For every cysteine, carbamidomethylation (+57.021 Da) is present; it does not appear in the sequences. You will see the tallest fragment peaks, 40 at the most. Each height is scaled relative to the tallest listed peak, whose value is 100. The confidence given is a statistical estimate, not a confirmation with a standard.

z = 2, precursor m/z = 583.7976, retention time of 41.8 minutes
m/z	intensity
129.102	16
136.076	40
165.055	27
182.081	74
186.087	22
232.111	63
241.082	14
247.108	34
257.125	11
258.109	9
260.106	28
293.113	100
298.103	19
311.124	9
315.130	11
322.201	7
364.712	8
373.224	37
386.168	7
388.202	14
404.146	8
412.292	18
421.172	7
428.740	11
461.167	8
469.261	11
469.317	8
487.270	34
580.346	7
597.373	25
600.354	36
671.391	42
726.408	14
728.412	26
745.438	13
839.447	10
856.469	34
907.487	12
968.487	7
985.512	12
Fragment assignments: 182.081 [y1], 311.124 [y2], 907.487 [y8], 260.106 [b2], 388.202 [b3], 487.270 [b4], 600.354 [b5], 671.391 [b6], 728.412 [b7], 364.712 [b7++], 856.469 [b8], 428.740 [b8++], 985.512 [b9], 293.113 [y2-H2O], 421.172 [y3-H2O], 469.261 [b4-H2O], 839.447 [b8-NH3], 968.487 [b9-NH3], 232.111 [a2], 186.087 [internal GQ], 257.125 [internal AGQ], 258.109 [internal QE], 315.130 [internal GQE], 386.168 [internal AGQE], 412.292 [internal KVLA], 136.076 [imm(Y)]
What it could be: {"CVKVLAGQEY": "near certain, 99%"}
Elemental formula: C51H83N13O16S
Intensity explained: 73%
Bonds covered: 8 of 9
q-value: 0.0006
Order not shown by the fragments: C1-V2

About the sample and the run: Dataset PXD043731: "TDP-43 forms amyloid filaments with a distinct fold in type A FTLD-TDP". Species: Homo sapiens. The study determines cryo-EM structures of assembled TDP-43 filaments from prefrontal cortex of individuals with type A FTLD-TDP. Mass spectrometry of the sarkosyl-insoluble, pronase-treated filament fraction was used to identify post-translational modifications of assembled TDP-43. The two runs are STAGE-tip fractions of chymotryptic digests; there is no control group. Digest: chymotrypsin. Instrument and fragmentation method: Orbitrap Eclipse, HCD.